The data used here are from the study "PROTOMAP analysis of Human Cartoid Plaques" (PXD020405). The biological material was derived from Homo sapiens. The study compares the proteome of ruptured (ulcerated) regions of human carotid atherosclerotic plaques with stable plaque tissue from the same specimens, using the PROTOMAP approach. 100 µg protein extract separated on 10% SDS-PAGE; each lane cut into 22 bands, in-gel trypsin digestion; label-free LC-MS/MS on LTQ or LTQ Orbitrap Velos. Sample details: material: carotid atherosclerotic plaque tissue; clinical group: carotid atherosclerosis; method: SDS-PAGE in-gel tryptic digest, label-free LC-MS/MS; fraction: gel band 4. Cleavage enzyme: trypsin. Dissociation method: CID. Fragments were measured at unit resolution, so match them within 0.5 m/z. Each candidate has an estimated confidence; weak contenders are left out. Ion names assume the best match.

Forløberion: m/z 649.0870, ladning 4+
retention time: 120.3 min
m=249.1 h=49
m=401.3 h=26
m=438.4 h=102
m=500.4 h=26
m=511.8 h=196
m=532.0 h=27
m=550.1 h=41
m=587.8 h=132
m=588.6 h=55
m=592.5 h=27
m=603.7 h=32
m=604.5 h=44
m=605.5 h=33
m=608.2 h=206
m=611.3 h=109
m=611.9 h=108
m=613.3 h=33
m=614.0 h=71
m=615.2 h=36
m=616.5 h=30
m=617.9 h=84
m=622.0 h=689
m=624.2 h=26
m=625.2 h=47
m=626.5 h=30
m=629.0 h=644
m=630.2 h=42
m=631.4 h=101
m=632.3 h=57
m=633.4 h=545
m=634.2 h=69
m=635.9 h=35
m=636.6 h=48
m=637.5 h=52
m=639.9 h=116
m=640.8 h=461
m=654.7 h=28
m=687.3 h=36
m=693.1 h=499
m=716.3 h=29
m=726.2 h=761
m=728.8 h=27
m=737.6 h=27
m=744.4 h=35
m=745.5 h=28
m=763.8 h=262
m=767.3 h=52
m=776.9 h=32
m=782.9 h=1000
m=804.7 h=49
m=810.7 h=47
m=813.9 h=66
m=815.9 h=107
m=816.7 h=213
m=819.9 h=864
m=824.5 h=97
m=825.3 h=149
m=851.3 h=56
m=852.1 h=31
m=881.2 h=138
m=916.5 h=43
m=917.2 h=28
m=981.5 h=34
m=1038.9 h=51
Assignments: 438.4: y8^2 | 511.8: y14^3 | 824.5: y15^2 +D | 881.2: y16^2 +I | 587.8: y16^3 | 916.5: y17^2 +A | 693.1: y19^3 +DE | 726.2: y20^3 +V | 763.8: y21^3 +L | 782.9: y22^3 +G | 249.1: b2 +M[Oxidation]T | 633.4: b6 | 816.7: b23^3 | 744.4: b7-H2O
Putative IDs:
#1 M[Oxidation]TGLVDEAIDTKSLLDASEEAIKK | 0.99
Modifications: oxidation on M1 | Elemental formula: C110H189N27O42S | Precursor mass error: -0.6 ppm | Backbone bonds with an ion: 11 of 23 | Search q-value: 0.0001 | Protein's organism: Homo sapiens | Observed mass: 2592.319 Da | Order taken from the database: M1-T2, T11-D16, A17-K23